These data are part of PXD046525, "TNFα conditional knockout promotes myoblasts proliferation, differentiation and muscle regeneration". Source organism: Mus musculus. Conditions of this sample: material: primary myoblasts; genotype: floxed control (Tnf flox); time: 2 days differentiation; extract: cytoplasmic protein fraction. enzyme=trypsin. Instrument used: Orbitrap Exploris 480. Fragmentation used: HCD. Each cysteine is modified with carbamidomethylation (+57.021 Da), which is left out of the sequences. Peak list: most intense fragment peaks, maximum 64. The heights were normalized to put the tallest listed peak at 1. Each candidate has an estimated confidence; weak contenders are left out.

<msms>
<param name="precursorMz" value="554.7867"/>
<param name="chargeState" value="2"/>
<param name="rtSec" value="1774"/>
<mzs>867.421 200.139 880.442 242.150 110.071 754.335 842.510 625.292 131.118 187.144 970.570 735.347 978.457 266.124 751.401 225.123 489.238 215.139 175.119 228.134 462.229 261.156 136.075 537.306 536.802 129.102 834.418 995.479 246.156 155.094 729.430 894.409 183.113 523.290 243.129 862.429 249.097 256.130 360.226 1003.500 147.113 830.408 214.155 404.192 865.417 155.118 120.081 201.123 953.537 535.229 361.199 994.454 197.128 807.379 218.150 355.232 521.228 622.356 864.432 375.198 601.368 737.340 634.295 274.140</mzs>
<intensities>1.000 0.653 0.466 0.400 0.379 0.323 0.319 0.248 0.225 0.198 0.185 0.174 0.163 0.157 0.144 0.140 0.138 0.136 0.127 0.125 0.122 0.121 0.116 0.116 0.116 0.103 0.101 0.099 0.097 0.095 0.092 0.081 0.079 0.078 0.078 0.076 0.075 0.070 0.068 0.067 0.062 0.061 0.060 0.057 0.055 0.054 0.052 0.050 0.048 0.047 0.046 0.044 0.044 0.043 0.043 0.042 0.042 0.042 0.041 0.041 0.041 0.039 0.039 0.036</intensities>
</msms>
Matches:
- IQLEYSEAR (confidence 0.99)
Modifications: none; Elemental formula: C48H77N13O17; Precursor mass error: +2.5 ppm; Matched intensity: 36%; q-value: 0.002; Termini: one end was not made by the enzyme; Order taken from the database: none
Fragment assignments: 136.075 (imm(Y)) | 175.119 (y1) | 214.155 (a2) | 225.123 (b2-NH3) | 242.150 (b2) | 246.156 (y2) | 355.232 (b3) | 375.198 (y3) | 462.229 (y4) | 489.238 (y8-H2O++) | 625.292 (y5) | 754.335 (y6) | 867.421 (y7) | 978.457 (y8-NH3) | 995.479 (y8)